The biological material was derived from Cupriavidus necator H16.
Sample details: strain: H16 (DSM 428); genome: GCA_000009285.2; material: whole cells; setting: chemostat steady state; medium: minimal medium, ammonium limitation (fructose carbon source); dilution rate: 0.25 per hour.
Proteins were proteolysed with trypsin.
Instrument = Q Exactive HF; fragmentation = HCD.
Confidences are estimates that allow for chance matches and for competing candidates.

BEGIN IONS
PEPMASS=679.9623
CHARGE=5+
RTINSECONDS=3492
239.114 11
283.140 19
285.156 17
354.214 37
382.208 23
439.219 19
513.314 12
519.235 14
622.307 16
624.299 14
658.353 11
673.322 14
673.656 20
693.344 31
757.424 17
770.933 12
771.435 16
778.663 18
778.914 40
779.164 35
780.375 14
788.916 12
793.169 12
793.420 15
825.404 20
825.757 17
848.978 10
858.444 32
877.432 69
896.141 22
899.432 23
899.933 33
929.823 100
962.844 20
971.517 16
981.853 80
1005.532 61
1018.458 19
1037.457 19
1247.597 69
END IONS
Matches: {"NIGPAGVTIVIVRDDLIGHAHPLC[+57.0215]PSAFNWR": 0.60, "NIGPAGVTIVIVRDDLLGHAHPLC[+57.0215]PSAFNWR": 0.30}
Leucine and isoleucine cannot be told apart here.
Precursor neutral mass: 3394.775 Da
Ions assigned, taking the likeliest candidate:
- 283.14: int(GPAG)
- 285.16: b3
- 354.21: a4
- 382.21: b4
- 439.22: y7 2+
- 519.24: y8 2+
- 622.31: y4
- 624.30: y10 2+
- 693.34: y5
- 780.38: y6
- 858.44: y22 3+
- 877.43: y7
- 896.14: y23 3+
- 929.82: y24 3+
- 962.84: y25 3+
- 981.85: y26 3+
- 1005.53: y27 3+
- 1037.46: y8
- 1247.60: y10